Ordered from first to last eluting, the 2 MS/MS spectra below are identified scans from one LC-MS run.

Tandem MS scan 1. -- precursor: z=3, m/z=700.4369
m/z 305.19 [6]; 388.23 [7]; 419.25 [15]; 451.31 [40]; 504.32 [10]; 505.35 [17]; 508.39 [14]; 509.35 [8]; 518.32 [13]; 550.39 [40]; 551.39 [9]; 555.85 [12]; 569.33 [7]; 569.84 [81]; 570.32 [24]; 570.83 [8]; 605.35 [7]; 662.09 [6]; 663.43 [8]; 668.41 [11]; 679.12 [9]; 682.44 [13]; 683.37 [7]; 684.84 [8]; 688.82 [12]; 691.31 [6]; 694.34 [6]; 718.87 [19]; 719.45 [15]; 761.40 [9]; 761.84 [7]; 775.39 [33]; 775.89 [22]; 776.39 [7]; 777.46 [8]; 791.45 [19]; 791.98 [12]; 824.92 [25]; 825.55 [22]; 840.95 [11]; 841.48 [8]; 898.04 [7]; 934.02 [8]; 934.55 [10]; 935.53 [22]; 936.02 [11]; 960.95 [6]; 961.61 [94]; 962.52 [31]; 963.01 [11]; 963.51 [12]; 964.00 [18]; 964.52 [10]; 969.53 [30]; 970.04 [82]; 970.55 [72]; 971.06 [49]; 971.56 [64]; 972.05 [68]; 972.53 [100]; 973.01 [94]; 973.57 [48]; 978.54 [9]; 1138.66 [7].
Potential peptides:
1) [+304.2071]-NVSTK[+304.2071]PSNIVK[+304.2071]: confident
Modified residues: a TMTpro tag on the N-terminus, a TMTpro tag on K5 and a TMTpro tag on K11; Bond coverage: 8 of 10; Species: Homo sapiens; Order not fixed by the main ion series: T4-K5, P6-S7
Assigned peaks: 961.61 is y6+, 569.84 is b5++, 451.31 is y1+, 550.39 is y2+, 775.39 is b9++, 962.52 is y6+ isotope, 824.92 is b10++, 791.45 is y9++, 718.87 is b8++, 419.25 is b1+, 518.32 is b2+, 840.95 is y10++, 551.39 is y2+ isotope, 663.43 is y3+, 777.46 is y4+, 1138.66 is b5+, 605.35 is b3+, 662.09 is b7++

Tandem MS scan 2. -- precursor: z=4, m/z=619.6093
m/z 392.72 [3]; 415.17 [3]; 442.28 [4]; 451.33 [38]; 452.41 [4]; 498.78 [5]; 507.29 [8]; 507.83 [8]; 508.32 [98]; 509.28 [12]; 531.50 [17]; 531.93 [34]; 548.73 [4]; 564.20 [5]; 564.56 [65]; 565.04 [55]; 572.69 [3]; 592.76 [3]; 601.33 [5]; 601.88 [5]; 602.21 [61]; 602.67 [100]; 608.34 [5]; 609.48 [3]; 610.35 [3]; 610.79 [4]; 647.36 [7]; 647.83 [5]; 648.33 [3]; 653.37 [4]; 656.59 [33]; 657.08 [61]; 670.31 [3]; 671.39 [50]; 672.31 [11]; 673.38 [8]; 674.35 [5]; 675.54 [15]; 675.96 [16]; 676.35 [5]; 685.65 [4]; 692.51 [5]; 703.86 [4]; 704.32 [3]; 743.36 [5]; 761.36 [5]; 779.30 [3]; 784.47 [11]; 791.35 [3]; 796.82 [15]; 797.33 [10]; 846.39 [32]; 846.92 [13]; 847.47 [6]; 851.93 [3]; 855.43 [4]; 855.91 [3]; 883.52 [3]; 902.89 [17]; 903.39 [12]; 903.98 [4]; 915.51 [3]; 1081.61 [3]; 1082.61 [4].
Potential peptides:
1) [+304.2071]-DHPAVAATLNNLAVLYGK[+304.2071]: probable
Modified residues: a TMTpro tag on the N-terminus and a TMTpro tag on K18; Bond coverage: 5 of 17; Order not fixed by the main ion series: D1-A13
Assigned peaks: 508.32 is y2+, 671.39 is y3+, 451.33 is y1+, 846.39 is b14++, 796.82 is b13++, 509.28 is y2+ isotope, 903.39 is b15++, 672.31 is y3+ isotope, 784.47 is y4+, 452.41 is y1+ isotope, 883.52 is y5+

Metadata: Organism(s): Homo sapiens. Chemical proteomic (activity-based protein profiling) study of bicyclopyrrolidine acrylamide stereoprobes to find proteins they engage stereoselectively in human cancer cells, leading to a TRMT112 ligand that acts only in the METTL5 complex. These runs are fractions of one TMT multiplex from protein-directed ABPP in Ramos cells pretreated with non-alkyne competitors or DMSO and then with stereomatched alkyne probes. Recorded for this sample: strain: Ramos; material: cells; extract: streptavidin enrichment of probe-labelled proteins (protein-directed ABPP); method: TMT multiplex, MS3, Orbitrap; multiplexed conditions: DMSO or competitors FWG-1A, FWG-1B, FWG-2A, FWG-2B (50 µM, 3 h) followed by alkyne probes FWG-3A, FWG-3B, FWG-4A, FWG-4B (10 µM, 1 h); fraction: 10. The protease used was trypsin. Fragmentation mode: CID. Low-resolution MS/MS; allow 0.5 m/z on fragment masses.